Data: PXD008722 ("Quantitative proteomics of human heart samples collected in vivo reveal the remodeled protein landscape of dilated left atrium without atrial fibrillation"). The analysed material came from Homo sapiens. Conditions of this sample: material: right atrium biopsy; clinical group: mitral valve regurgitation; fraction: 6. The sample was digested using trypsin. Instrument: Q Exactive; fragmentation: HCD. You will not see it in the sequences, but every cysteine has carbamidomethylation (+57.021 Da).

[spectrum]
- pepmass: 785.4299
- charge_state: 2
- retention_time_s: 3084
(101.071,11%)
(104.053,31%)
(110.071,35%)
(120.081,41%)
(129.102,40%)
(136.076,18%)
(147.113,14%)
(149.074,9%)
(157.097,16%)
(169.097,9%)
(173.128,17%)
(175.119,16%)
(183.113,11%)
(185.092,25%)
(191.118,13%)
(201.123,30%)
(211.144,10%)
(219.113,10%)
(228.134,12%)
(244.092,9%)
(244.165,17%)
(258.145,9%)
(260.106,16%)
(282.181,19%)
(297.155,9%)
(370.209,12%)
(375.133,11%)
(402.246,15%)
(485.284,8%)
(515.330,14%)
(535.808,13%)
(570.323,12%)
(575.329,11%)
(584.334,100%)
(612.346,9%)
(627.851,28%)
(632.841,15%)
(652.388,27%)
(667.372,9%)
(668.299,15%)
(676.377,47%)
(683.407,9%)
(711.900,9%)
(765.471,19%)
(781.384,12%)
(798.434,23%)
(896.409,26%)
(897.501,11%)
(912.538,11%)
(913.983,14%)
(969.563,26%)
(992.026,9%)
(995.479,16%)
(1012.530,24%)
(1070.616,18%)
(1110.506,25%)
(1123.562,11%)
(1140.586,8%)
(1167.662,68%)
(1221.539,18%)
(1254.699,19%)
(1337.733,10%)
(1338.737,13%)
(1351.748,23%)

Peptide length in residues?
It contains 15 residues.

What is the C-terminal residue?
R, arginine.

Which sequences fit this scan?
FAPSPTGFLHLGGLR
Reliability: 99%
Runners-up: none found

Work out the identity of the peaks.
y11(2+): 584.334
y11: 1167.662
y13(2+): 676.377
immonium F: 120.081
immonium H: 110.071
y12(2+): 627.851
y6: 652.388
y9: 969.563
int PS: 185.092
y13: 1351.748
y12: 1254.699
y7: 765.471
y10: 1070.616
int PS-28: 157.097
y1: 175.119
y4: 402.246
y5: 515.330
a2: 191.118
y10(2+): 535.808
int LGG: 228.134
y8: 912.538
y11-18(2+): 575.329
b2: 219.113
y13-18(2+): 667.372
y14(2+): 711.900
int AP: 169.097
y9(2+): 485.284